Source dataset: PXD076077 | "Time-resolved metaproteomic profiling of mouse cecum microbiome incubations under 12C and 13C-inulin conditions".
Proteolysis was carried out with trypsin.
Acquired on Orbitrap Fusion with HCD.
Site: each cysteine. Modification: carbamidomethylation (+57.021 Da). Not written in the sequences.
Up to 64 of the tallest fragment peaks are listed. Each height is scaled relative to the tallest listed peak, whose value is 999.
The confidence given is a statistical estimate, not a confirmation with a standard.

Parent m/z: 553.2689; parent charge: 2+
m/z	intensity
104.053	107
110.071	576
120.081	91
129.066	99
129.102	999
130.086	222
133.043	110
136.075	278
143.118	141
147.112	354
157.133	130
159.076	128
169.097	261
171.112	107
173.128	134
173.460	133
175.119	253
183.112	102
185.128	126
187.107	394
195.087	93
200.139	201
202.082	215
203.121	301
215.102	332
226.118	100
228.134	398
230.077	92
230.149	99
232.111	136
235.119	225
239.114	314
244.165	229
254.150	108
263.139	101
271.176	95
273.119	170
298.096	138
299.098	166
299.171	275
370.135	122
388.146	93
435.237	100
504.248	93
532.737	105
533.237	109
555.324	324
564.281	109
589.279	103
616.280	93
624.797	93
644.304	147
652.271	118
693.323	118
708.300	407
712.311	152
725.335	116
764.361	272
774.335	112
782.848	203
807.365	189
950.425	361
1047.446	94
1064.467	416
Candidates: {"GGLAVGM(ox)ENNK": 0.99}
Mods: oxidation on M7
Monoisotopic mass: 1104.5234 Da
Error: -0.1 ppm
Bonds covered: 4 of 10
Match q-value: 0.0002
Measured neutral mass: 1104.523 Da
Order not fixed by the main ion series: G1-L3, G6-N10
Fragment assignments:
104.053	107	imm. M
110.071	576	?
120.081	91	?
129.066	99	?
129.102	999	y1-H2O
130.086	222	y1-NH3
133.043	110	?
136.075	278	?
143.118	141	?
147.112	354	y1
157.133	130	?
159.076	128	?
169.097	261	?
171.112	107	?
173.128	134	?
173.460	133	?
175.119	253	?
183.112	102	?
185.128	126	?
187.107	394	?
195.087	93	?
200.139	201	a3
202.082	215	?
203.121	301	?
215.102	332	?
226.118	100	?
228.134	398	b3
230.077	92	?
230.149	99	?
232.111	136	?
235.119	225	?
239.114	314	?
244.165	229	?
254.150	108	?
263.139	101	?
271.176	95	a4
273.119	170	?
298.096	138	?
299.098	166	?
299.171	275	b4
370.135	122	?
388.146	93	?
435.237	100	?
504.248	93	?
532.737	105	?
533.237	109	?
555.324	324	?
564.281	109	?
589.279	103	?
616.280	93	?
624.797	93	?
644.304	147	y6-CH4SO
652.271	118	?
693.323	118	?
708.300	407	y6
712.311	152	?
725.335	116	?
764.361	272	?
774.335	112	?
782.848	203	?
807.365	189	y7
950.425	361	?
1047.446	94	?
1064.467	416	?